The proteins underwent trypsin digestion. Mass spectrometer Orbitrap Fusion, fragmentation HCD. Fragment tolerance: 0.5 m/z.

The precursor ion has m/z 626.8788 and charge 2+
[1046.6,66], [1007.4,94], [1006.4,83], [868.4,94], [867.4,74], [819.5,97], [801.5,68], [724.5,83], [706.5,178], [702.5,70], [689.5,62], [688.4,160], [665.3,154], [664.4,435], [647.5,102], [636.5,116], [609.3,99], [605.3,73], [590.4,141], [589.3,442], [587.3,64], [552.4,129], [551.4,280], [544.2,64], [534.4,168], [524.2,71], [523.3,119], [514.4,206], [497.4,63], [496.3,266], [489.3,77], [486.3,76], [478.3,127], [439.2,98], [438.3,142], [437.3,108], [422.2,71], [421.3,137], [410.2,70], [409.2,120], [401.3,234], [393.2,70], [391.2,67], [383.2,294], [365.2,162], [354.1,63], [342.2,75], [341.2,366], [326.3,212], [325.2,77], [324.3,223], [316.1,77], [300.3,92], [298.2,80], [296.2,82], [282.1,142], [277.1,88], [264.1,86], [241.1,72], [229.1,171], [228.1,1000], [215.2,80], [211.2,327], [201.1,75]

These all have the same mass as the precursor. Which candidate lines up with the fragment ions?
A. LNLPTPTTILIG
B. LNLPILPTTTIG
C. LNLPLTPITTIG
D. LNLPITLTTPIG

Answer: B

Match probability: 0.99
Annotation: b2-17 (211.2), b2 (228.1), b3 (341.2), y4 (391.2), b4-17 (421.3), b4 (438.3), a5 (523.3), b5 (551.4), b5 M+1 (552.4), y6 (589.3), y6 M+1 (590.4), a6 (636.5), b6-17 (647.5), b6 (664.4), b6 M+1 (665.3), y7 (702.5), b10-18 (1046.6)